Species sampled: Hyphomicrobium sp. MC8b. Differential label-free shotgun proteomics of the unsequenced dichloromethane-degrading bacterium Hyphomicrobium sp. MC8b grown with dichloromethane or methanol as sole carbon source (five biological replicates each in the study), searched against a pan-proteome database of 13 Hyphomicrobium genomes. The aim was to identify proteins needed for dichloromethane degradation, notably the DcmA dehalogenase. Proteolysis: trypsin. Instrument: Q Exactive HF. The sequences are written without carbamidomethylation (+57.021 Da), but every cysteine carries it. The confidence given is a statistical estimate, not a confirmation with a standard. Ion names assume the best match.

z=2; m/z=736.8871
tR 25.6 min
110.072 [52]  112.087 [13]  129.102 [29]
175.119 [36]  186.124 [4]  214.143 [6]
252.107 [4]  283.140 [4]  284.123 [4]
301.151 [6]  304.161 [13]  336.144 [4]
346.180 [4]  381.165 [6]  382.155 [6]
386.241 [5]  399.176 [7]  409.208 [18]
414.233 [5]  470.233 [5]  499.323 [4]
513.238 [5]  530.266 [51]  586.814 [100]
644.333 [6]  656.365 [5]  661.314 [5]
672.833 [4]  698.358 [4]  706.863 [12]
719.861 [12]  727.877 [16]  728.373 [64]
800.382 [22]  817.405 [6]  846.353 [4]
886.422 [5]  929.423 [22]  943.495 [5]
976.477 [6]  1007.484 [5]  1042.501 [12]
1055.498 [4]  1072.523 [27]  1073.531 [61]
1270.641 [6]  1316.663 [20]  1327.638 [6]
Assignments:
y1: 175.119
y4: 346.180
y6: 530.266
y8: 817.405
y8++: 409.208
y11++: 586.814
y12++: 644.333
y13++: 672.833
b2: 186.124
b3: 301.151
b4: 414.233
b6: 656.365
b8: 943.495
y6-NH3: 513.238
y8-NH3: 800.382
y9-NH3: 929.423
y10-NH3: 1042.501
y13-NH3: 1327.638
b3-H2O: 283.140
b3-NH3: 284.123
a4: 386.241
precursor-H2O++: 727.877
precursor-NH3++: 728.373
immonium R-NH3: 112.087
Assignment: KGDLLEMRPSGGGR
Probability correct: 99%
Modified residues: none | Molecular formula: C60H105N21O20S | Monoisotopic mass: 1471.7565 Da | Share of listed intensity explained: 58% | Bond coverage: 8 of 13 | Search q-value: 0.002